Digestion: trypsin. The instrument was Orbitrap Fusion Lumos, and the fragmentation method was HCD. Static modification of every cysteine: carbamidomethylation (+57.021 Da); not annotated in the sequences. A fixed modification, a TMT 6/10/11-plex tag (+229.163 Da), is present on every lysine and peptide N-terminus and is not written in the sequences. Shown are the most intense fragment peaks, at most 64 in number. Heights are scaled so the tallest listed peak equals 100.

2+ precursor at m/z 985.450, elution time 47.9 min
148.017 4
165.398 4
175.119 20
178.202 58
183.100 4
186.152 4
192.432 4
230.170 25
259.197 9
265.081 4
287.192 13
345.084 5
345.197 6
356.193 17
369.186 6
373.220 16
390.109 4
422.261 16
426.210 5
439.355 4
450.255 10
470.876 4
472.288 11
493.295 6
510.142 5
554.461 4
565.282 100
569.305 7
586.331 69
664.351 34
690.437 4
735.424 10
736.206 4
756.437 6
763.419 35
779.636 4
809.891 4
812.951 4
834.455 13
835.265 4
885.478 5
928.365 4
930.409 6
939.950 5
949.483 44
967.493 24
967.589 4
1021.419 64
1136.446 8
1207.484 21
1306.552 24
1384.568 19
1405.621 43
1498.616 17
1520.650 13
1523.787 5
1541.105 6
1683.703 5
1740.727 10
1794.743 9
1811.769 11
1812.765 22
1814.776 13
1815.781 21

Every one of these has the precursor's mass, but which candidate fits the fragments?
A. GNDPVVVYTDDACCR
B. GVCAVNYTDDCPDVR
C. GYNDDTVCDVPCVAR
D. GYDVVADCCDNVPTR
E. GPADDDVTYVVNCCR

Answer: D

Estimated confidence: 0.99
Peak assignments:
y1	175.12
tag ion	230.17
a1	259.20
b1	287.19
y3-NH3	356.19
y3	373.22
internal CDN	390.11
a2	422.26
b2	450.26
y4	472.29
b3	565.28
y5-NH3	569.31
y5	586.33
b4	664.35
a5	735.42
b5	763.42
b6	834.46
b7	949.48
y8	1021.42
y9	1136.45
y10	1207.48
y11	1306.55
b10	1384.57
y12	1405.62
b11	1498.62
y13	1520.65
y14	1683.70